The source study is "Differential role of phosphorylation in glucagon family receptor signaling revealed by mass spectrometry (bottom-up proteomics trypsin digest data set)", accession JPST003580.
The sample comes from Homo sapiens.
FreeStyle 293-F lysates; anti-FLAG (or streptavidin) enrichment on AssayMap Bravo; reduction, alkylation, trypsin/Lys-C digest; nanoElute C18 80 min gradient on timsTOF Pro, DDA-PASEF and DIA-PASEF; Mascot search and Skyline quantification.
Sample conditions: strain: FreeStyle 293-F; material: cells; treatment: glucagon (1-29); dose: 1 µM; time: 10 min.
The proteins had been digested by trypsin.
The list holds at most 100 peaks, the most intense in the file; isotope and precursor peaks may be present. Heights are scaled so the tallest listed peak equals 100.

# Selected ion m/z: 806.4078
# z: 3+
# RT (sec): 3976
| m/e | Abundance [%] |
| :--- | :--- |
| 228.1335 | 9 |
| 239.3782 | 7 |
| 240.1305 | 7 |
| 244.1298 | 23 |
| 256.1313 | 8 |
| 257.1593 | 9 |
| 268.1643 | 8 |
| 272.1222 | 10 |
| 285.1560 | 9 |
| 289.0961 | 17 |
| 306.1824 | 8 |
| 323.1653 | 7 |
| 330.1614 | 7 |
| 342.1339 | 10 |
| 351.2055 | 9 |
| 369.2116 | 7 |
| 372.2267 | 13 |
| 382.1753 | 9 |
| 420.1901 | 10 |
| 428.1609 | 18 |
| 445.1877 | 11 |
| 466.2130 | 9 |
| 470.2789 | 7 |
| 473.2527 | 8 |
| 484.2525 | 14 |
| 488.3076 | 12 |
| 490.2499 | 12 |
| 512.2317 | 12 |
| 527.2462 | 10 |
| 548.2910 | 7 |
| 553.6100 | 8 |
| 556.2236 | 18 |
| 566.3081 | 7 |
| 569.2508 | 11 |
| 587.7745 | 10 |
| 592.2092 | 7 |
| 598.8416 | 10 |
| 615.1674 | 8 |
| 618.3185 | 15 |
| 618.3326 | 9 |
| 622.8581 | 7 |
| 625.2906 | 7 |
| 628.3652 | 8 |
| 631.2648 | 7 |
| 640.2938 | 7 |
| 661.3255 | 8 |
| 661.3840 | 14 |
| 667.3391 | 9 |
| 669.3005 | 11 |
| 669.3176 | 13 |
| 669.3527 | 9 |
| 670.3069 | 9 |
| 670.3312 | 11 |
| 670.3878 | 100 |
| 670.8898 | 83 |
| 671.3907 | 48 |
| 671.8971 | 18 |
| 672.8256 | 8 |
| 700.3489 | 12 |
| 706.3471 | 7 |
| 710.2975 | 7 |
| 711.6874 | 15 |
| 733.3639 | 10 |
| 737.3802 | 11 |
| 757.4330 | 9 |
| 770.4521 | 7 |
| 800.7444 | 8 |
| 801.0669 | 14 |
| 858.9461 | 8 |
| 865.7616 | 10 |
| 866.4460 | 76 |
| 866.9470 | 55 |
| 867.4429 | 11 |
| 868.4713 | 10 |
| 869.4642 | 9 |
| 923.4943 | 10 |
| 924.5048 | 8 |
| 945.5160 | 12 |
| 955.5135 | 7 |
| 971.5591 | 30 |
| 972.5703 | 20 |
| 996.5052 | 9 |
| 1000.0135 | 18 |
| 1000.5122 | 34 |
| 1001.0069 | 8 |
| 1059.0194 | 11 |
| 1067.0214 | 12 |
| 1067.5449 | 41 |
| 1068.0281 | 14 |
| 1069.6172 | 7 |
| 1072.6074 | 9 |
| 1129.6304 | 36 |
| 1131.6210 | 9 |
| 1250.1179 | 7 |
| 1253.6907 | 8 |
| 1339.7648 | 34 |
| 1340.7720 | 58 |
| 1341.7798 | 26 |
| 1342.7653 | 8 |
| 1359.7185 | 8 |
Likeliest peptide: [Carbamidomethyl]-QVC[Carbamidomethyl]QLPGLFSYAQHIASIDGR (35%)
Fragment annotation: [(866.4460, "y16²⁺"), (866.9470, "y16²⁺ M+1"), (1067.5449, "y10"), (556.2236, "b4-NH3"), (428.1609, "b3-NH3"), (618.3185, "y6"), (711.6874, "y19³⁺"), (1067.0214, "y19²⁺"), (490.2499, "y9-NH3²⁺"), (669.3005, "b5-NH3"), (445.1877, "b3"), (867.4429, "y16²⁺ M+2"), (868.4713, "y8"), (996.5052, "y9"), (257.1593, "a2"), (285.1560, "b2"), (670.3069, "b5-NH3 M+1"), (800.7444, "precursor-NH3³⁺"), (268.1643, "internal LPG")]